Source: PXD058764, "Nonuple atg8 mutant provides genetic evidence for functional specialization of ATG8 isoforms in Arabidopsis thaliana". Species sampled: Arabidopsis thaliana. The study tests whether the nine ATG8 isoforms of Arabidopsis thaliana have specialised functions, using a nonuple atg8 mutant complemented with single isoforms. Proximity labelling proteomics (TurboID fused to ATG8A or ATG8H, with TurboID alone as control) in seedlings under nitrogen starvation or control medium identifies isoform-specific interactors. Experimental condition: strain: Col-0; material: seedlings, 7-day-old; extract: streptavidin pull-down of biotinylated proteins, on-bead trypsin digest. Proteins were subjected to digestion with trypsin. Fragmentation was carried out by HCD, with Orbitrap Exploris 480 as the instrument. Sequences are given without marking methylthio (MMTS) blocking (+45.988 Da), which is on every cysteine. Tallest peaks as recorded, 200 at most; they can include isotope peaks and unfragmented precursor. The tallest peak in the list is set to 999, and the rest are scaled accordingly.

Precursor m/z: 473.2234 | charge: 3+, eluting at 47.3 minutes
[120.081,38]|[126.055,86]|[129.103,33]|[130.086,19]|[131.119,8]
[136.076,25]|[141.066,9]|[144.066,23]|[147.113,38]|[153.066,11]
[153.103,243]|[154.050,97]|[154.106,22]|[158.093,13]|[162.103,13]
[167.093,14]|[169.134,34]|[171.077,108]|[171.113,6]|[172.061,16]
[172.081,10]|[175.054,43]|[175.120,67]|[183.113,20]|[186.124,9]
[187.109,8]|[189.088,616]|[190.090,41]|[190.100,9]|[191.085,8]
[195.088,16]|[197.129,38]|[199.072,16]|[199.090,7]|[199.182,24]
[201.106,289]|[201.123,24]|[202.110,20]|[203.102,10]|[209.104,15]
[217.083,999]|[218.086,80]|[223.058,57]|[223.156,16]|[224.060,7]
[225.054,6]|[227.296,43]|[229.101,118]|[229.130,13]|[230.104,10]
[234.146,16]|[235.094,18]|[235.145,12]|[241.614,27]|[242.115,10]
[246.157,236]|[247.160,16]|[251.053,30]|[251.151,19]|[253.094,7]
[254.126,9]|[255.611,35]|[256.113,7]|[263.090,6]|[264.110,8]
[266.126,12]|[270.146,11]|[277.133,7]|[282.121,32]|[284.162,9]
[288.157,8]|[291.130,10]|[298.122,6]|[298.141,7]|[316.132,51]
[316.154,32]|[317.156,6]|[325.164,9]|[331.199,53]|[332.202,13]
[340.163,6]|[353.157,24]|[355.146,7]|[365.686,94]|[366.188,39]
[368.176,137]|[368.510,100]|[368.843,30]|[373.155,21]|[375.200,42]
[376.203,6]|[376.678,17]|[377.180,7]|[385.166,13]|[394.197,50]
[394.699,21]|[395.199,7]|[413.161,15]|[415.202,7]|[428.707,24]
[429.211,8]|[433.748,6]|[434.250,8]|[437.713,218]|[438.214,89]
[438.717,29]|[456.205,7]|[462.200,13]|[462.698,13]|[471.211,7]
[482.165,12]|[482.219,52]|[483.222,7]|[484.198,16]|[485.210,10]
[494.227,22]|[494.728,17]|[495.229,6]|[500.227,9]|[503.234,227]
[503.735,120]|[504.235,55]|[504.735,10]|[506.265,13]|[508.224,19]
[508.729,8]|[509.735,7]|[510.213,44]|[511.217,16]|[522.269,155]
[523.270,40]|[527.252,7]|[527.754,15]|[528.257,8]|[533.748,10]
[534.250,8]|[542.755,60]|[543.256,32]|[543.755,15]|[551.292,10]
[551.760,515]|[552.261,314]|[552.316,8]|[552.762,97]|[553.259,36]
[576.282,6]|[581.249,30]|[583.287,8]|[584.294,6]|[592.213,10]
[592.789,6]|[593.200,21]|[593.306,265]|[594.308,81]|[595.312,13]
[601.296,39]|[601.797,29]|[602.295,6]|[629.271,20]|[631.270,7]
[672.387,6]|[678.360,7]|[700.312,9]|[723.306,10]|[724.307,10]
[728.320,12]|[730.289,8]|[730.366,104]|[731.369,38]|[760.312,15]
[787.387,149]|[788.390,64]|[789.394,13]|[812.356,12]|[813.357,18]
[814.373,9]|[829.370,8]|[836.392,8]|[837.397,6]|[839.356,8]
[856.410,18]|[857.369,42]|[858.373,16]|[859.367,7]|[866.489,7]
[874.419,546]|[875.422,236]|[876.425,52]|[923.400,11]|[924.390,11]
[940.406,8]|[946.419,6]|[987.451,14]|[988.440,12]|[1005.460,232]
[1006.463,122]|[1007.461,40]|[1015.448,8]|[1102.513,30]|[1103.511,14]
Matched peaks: 175.120: y1 +R, 246.157: y2 +A, 375.200: y3 +E, 522.269: y4 +F, 593.306: y5 +A, 730.366: y6 +H, 365.686: y6++, 787.387: y7 +G, 394.197: y7++, 874.419: y8 +S, 437.713: y8++, 1005.460: y9 +M, 503.234: y9++, 1102.513: y10 +P, 551.760: y10++, 368.176: y10+++, 601.296: y11++ +V, 217.083: b2 +SE, 316.154: b3 +V, 158.093: y1-NH3, 229.130: y2-NH3, 576.282: y5-NH3, 856.410: y8-H2O, 428.707: y8-H2O++, 987.451: y9-H2O, 988.440: y9-NH3, 494.227: y9-H2O++, 542.755: y10-H2O++, 199.072: b2-H2O, 298.141: b3-H2O, 189.088: a2, 288.157: a3, 167.093: int(GH-CO), 169.134: int(VP-CO), 195.088: int(GH), 197.129: int(VP), 201.106: int(PM-CO), 209.104: int(HA), 229.101: int(PM), 264.110: int(SGH-H2O), 266.126: int(GHA), 282.121: int(SGH), 298.122: int(PMS-H2O), 316.132: int(PMS), 353.157: int(SGHA), 373.155: int(PMSG), 413.161: int(MSGH), 415.202: int(VPMS), 510.213: int(PMSGH), 581.249: int(PMSGHA), 120.081: immonium F, 190.090: a2 M+1, 202.110: int(PM-CO) M+1, 218.086: b2 M+1, 230.104: int(PM) M+1, 247.160: y2 M+1, 317.156: b3 M+1, 366.188: y6++ M+1, 368.510: y10+++ M+1, 368.843: y10+++ M+2, 376.203: y3 M+1, 394.699: y7++ M+1, 395.199: y7++ M+2, 429.211: y8-H2O++ M+1, 438.214: y8++ M+1, 438.717: y8++ M+2, 494.728: y9-H2O++ M+1, 495.229: y9-H2O++ M+2, 503.735: y9++ M+1, 504.235: y9++ M+2, 504.735: y9++ M+3, 511.217: int(PMSGH) M+1, 523.270: y4 M+1, 543.256: y10-H2O++ M+1, 543.755: y10-H2O++ M+2, 552.261: y10++ M+1, 552.762: y10++ M+2, 553.259: y10++ M+3, 594.308: y5 M+1, 595.312: y5 M+2, 601.797: y11++ M+1, 602.295: y11++ M+2, 731.369: y6 M+1, 788.390: y7 M+1, 789.394: y7 M+2, 875.422: y8 M+1, 876.425: y8 M+2, 1006.463: y9 M+1, 1007.461: y9 M+2, 1103.511: y10 M+1
Rank 1: SEVPMSGHAFEAR
Conf.: 99%
Also possible: none in contention
Modified residues: none
Formula: C60H92N18O20S
Calculated monoisotopic mass: 1416.6456 Da
Mass error: +2.0 ppm
Share of listed intensity explained: 79%
Bonds covered: 11 of 12
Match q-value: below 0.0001
Measured neutral mass: 1416.648 Da